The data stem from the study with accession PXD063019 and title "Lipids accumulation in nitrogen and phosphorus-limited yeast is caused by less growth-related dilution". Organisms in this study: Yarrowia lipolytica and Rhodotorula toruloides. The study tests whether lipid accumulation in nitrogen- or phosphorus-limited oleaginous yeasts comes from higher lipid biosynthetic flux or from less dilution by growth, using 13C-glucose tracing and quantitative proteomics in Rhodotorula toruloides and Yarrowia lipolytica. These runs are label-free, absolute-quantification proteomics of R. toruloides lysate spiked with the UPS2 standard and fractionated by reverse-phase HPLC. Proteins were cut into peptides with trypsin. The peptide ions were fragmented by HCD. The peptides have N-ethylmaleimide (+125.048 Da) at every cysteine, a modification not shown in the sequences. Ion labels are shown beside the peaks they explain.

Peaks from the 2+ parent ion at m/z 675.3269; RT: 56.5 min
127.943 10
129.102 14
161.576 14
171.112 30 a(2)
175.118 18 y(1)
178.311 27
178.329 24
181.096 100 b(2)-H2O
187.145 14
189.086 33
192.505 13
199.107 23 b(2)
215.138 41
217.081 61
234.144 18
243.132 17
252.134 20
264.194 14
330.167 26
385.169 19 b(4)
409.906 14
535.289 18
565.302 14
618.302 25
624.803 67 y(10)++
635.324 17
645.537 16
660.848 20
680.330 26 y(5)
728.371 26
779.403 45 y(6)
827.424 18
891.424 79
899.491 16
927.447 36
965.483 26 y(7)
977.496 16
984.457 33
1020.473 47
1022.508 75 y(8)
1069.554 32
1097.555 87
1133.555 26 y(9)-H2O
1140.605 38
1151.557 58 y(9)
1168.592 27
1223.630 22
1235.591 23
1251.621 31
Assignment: TPEGWVNLYDR
Posterior probability: 99%
PTMs: none; Calculated mass: 1348.6412 Da; Error: -1.4 ppm; Cleavages seen: 7 of 10; Observed mass: 1348.639 Da; Stretches of unproven order: N7-D10